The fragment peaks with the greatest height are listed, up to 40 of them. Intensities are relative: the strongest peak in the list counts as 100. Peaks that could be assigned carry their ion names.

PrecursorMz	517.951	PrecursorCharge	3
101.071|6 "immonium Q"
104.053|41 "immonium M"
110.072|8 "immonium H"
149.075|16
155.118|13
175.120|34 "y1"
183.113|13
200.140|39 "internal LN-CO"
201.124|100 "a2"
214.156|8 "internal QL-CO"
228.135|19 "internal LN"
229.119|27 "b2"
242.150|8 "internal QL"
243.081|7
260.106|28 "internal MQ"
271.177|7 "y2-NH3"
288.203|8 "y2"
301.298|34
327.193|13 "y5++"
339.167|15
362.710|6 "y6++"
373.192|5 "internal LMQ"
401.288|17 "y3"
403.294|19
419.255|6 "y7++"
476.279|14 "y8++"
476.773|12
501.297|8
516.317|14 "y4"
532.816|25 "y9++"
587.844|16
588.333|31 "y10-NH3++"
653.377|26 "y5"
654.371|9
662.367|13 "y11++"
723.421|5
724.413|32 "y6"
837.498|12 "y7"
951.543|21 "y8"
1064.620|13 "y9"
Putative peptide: N(deam)LMQLNLAHN(deam)ILR
Certainty: 95%
Could also be: nothing close
Modifications: deamidation on N1 and deamidation on N10
Molecular formula: C67H114N20O20S
Calculated monoisotopic mass: 1550.8239 Da
Explained intensity: 78%
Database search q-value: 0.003
Protein match: Prolargin (PRELP, P51888)
Position in protein: 222-234
Organism: Homo sapiens
Precursor neutral mass: 1550.831 Da
Order not shown by the fragments: N1-L2, M3-Q4

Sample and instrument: The specimen is from Homo sapiens. Sample details: material: articular cartilage; clinical group: normal (Collins grade 0-1); treatment: no treatment; time: 21 days culture; medium: low-glucose phenol red-free DMEM. Digestion enzyme: trypsin. Instrument: Q Exactive HF-X; fragmentation: HCD.